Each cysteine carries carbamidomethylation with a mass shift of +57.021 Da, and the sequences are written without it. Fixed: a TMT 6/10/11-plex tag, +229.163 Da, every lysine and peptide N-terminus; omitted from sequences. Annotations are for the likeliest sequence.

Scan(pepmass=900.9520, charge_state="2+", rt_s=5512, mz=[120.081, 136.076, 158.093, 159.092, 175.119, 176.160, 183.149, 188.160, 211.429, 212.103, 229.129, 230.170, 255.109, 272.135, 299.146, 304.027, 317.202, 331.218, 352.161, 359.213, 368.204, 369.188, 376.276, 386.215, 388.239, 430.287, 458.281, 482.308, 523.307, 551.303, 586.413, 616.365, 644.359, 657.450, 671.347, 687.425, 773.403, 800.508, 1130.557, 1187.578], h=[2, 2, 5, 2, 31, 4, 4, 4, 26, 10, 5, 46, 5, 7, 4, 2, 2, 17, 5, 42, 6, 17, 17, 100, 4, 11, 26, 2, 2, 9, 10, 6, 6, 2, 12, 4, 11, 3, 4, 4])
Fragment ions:
- 175.119: y1+ +R
- 386.215: y3+ +PN
- 671.347: y6+ +GLD
- 359.213: b1+ +E
- 458.281: b2+ +V
- 644.359: b3+ +W
- 773.403: b4+ +E
- 1130.557: b7+ +ELD
- 1187.578: b8+ +G
- 158.093: y1-NH3+
- 272.135: y2-NH3+
- 368.204: y3-H2O+
- 369.188: y3-NH3+
- 331.218: a1+
- 430.287: a2+
- 616.365: a3+
- 212.103: internal PN
- 159.092: imm. W
- 230.170: intact tag
Ranking:
* EVWEELDGLDPNR: 99%
Molecular formula: C76[13C]4H122N19[15N]O27
Mass error: +0.1 ppm
Matched intensity: 75%
Source protein: Nucleobindin-1 (Nucb1, Q02819)
Location: 229-241
Protein's organism: Mus musculus
Neutral mass: 1799.889 Da

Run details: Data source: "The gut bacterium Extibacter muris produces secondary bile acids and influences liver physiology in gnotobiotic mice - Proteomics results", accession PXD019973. Taxonomy: Mus musculus. Sample conditions: material: liver. Digestion of the proteins employed trypsin. Instrument for these spectra: Q Exactive HF.